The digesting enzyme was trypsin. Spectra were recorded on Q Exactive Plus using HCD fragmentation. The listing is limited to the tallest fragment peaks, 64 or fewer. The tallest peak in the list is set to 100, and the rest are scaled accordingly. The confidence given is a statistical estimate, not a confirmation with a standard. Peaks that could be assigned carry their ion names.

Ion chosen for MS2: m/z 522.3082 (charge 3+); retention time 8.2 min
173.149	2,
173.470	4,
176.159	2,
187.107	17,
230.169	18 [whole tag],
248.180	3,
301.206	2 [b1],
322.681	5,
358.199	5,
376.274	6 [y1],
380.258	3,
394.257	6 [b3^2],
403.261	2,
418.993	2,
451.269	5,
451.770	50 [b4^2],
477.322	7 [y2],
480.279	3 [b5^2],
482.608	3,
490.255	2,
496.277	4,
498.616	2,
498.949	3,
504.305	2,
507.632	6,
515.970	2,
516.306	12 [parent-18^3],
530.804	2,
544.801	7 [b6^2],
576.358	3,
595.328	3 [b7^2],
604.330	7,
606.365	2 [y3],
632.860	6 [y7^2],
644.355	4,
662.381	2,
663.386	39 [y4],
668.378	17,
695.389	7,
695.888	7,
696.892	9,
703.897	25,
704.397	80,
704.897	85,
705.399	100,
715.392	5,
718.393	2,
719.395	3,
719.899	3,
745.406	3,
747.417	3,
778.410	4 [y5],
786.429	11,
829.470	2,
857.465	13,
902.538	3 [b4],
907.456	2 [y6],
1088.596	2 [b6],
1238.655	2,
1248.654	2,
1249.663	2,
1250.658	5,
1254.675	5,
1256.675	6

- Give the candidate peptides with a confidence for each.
  [TMT6plex]-AK[TMT6plex]EDGETK[TMT6plex] [99%]

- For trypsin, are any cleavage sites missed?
  1; cleavage was missed after K2.

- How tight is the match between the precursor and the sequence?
  By calculation the m/z is 522.3098, which means an error of -3.1 ppm.

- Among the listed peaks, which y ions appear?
  y1, y2, y3, y4, y5, y6 and y7.

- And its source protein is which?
  Putative heat shock protein (CTHT_0008010, G0RZX9, Chaetomium thermophilum), residues 487 to 494.